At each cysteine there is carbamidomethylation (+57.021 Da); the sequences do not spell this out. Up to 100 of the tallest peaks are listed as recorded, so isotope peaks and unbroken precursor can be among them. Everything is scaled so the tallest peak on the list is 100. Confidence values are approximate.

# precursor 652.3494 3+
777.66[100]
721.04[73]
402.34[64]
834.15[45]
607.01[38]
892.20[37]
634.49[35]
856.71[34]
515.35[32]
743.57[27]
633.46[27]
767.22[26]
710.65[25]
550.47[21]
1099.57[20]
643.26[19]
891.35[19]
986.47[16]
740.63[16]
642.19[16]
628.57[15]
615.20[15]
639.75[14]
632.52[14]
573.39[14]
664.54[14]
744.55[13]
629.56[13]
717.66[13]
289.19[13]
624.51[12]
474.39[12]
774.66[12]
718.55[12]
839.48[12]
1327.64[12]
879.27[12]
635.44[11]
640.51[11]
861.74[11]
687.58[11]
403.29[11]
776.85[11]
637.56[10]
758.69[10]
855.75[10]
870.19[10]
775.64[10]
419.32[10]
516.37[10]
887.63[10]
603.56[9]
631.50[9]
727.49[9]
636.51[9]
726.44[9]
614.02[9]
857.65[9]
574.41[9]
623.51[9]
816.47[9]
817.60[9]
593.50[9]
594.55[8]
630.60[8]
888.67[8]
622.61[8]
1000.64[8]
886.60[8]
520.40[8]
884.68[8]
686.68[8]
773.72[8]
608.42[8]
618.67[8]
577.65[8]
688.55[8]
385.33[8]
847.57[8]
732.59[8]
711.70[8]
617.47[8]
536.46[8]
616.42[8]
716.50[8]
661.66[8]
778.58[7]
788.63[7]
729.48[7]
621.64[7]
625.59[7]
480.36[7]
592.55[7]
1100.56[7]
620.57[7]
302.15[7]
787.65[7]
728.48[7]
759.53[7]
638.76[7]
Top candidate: TPPVGEEEFLLDLLINR - very high
Modifications: none; Molecular formula: C89H143N21O28; Mass error: -7.5 ppm; Explained intensity: 42%; Bond coverage: 11 of 16; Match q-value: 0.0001; Neutral mass: 1954.026 Da; Stretches of unproven order: T1-P2, P3-E7
Fragment matches:
| m/z | ion |
|---|---|
| 289.19 | y2 |
| 402.34 | y3 |
| 515.35 | y4 |
| 628.57 | y5 |
| 743.57 | y6 |
| 856.71 | y7 |
| 623.51 | y10^2+ |
| 879.27 | y15^2+ |
| 839.48 | b8 |
| 986.47 | b9 |
| 1099.57 | b10 |
| 607.01 | b11^2+ |
| 1327.64 | b12 |
| 664.54 | b12^2+ |
| 721.04 | b13^2+ |
| 777.66 | b14^2+ |
| 834.15 | b15^2+ |
| 891.35 | b16^2+ |
| 385.33 | y3-NH3 |
| 403.29 | y3 M+1 |
| 516.37 | y4 M+1 |
| 744.55 | y6 M+1 |
| 857.65 | y7 M+1 |
| 1100.56 | b10 M+1 |

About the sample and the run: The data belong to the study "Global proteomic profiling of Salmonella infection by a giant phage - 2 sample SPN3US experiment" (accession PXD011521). The study profiles the proteome of Salmonella enterica serovar Typhimurium cells infected with the giant phage SPN3US. It compares them with an uninfected culture at 20 minutes post infection. Each sample's gel lane was cut into six slices that were analysed separately. Cells pelleted and boiled in SDS buffer; SDS-PAGE with six gel slices per lane; TCEP reduction, iodoacetamide alkylation, trypsin digestion; label-free HPLC-ESI-MS/MS on an LTQ Orbitrap Velos Pro. Digested with trypsin. Spectrometer: LTQ Orbitrap Velos. Low-resolution MS/MS; allow 0.5 m/z on fragment masses.